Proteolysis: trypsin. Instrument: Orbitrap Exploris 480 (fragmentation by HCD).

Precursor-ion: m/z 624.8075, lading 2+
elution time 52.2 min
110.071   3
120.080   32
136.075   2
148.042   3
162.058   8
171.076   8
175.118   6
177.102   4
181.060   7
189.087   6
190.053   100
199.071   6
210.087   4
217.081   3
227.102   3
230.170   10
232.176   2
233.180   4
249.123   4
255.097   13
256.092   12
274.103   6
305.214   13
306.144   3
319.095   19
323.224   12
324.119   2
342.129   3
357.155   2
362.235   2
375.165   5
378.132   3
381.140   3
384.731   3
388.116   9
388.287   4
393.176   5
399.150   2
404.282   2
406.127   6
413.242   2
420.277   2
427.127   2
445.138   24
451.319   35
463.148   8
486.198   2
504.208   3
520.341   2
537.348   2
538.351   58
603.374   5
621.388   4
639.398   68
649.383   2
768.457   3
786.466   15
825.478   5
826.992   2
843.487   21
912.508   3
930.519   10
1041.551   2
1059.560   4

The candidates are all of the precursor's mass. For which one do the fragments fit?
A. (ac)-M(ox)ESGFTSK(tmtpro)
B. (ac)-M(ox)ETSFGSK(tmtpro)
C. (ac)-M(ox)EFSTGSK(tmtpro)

Answer A: (ac)-M(ox)ESGFTSK(tmtpro). For the b and y ions, the match counts are 11 for A, 6 for B and 6 for C.

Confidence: 99%
Peaks accounted for: 120.080 immonium F, 162.058 a(1), 171.076 int TS-H2O, 189.087 int TS, 190.053 b(1), 199.071 int ES-H2O, 217.081 int ES, 249.123 int FT, 255.097 b(2)-CH4SO, 256.092 int ESG-H2O, 274.103 int ESG, 305.214 intact tag, 306.144 int GFT, 319.095 b(2), 342.129 b(3)-CH4SO, 378.132 a(3), 384.731 y(4)-H2O++, 388.116 b(3)-H2O, 393.176 int SGFT, 399.150 b(4)-CH4SO, 406.127 b(3), 413.242 y(5)-H2O++, 445.138 b(4)-H2O, 451.319 y(1), 463.148 b(4), 520.341 y(2)-H2O, 538.351 y(2), 621.388 y(3)-H2O, 639.398 y(3), 768.457 y(4)-H2O, 786.466 y(4), 825.478 y(5)-H2O, 843.487 y(5), 912.508 y(6)-H2O, 930.519 y(6), 1041.551 y(7)-H2O, 1059.560 y(7)